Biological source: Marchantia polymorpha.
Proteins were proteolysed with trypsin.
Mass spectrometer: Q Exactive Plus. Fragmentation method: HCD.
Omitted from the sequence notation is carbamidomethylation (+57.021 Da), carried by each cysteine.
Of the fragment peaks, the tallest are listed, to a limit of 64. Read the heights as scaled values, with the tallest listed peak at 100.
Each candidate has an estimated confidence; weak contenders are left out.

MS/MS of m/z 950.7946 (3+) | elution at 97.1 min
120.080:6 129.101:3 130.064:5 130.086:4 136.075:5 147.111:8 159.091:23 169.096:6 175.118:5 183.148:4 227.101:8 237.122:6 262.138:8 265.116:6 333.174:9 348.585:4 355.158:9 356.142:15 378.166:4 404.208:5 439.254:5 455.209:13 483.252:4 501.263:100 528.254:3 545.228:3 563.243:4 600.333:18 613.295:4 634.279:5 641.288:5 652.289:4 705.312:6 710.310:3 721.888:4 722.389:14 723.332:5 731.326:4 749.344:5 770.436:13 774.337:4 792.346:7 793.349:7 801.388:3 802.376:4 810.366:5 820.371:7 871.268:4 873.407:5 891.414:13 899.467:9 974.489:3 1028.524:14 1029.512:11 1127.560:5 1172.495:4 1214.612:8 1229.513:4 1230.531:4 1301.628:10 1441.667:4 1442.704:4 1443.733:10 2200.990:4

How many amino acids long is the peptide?
Peptide length = 28 residues.

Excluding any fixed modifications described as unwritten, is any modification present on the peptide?
No reportable modification.

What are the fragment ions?
147.11 y1+
262.14 y2+
333.17 y3+
404.21 y4+
501.26 y5+
600.33 y6+
770.44 y8+
899.47 y9+
1028.52 y10+
1214.61 y12+
1301.63 y13+
265.12 b2+
652.29 b7+
723.33 b8+
810.37 b9+
129.10 y1-H2O+
130.09 y1-NH3+
483.25 y5-H2O+
563.24 b6-H2O+
634.28 b7-H2O+
705.31 b8-H2O+
792.35 b9-H2O+
891.41 b10-H2O+
237.12 a2+
169.10 PA internal
227.10 PE internal
355.16 PAAD internal
356.14 PEE internal
455.21 VPEE internal
641.29 PEEVW internal
136.08 Imm-Y
159.09 Imm-W
793.35 b9-H2O+ 13C

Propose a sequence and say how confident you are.
TYASSAAASVPEEVWSSVEEGLVPAADK
Conf.: 99%
Could also be: none in contention